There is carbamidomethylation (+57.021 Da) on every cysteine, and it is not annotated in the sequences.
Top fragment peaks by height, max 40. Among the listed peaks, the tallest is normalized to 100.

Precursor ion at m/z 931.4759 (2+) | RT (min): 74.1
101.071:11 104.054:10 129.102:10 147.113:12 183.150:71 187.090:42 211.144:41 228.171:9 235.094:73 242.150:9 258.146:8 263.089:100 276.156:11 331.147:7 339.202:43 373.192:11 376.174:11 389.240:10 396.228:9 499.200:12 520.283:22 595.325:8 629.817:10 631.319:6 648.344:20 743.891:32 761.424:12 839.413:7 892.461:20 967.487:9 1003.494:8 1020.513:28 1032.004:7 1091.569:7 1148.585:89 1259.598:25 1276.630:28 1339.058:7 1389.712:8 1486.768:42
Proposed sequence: MMLPLQGAQMLQMLEK (confident, 99%)
Mass error: +2.1 ppm
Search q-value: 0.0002
From protein: Glycine N-acyltransferase (GLYAT, Q6IB77)
Position in protein: 1-16
Organism: Homo sapiens
Precursor neutral mass: 1860.937 Da
Assignments: b2 263.089, y10 1148.585, a2 235.094, internal-LP-CO 183.150, internal-PLQ 339.202, y13 1486.768, internal-LP 211.144, y13^2+ 743.891, y11 1276.630, y8 1020.513, y11-NH3 1259.598, y4 520.283, y7 892.461, y5 648.344, y1 147.113, y6 761.424, y2 276.156, internal-QML 373.192, imm. Q 101.071, b3 376.174, y3 389.240, imm. M 104.054, y11-H2O^2+ 629.817, y1-H2O 129.102, internal-PLQG 396.228, internal-LQ 242.150, internal-PLQGAQ 595.325, y12 1389.712, y8-NH3 1003.494, y2-H2O 258.146, y9 1091.569, y5-NH3 631.319

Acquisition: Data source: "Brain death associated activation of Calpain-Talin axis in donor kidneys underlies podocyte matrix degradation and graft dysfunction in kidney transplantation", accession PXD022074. organism=Homo sapiens. The sample: run type: fraction series; material: kidney cortex biopsy, pooled; fraction: gel slice 17. Protease used: trypsin. Data were collected on Q Exactive HF.